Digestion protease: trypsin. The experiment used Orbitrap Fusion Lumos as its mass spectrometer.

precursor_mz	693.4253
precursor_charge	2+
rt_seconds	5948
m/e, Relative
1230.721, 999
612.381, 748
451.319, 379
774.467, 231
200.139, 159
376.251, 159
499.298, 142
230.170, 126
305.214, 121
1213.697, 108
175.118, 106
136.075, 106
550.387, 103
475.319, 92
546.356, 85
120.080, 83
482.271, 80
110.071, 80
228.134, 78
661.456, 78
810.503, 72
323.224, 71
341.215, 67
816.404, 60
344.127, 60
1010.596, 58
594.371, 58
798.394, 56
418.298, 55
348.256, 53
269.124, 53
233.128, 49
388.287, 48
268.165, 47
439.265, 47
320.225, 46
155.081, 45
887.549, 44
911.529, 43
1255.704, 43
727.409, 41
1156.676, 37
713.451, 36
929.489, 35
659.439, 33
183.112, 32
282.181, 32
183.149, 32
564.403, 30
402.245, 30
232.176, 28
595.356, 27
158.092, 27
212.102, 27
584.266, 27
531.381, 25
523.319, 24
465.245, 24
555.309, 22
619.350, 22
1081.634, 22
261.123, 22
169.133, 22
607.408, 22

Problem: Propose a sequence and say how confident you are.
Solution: {"[+304.2071]-AVAIDLPGLGR": "99%"}

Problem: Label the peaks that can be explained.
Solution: y1-NH3 = 158.09, y1 = 175.12, GLG internal = 228.13, LPG internal = 268.17, intact tag = 305.21, a1 = 348.26, b1 = 376.25, y4 = 402.25, b2 = 475.32, y5-NH3 = 482.27, y5 = 499.30, b3 = 546.36, y6-NH3 = 595.36, y6 = 612.38, b4 = 659.44, y7 = 727.41, b5 = 774.47, b6 = 887.55, y9 = 911.53, y10 = 1010.60

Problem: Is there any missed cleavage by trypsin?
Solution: The peptide contains none.

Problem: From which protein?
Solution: Putative protein-lysine deacylase ABHD14B (Abhd14b, Q8VCR7), residues 64 to 74.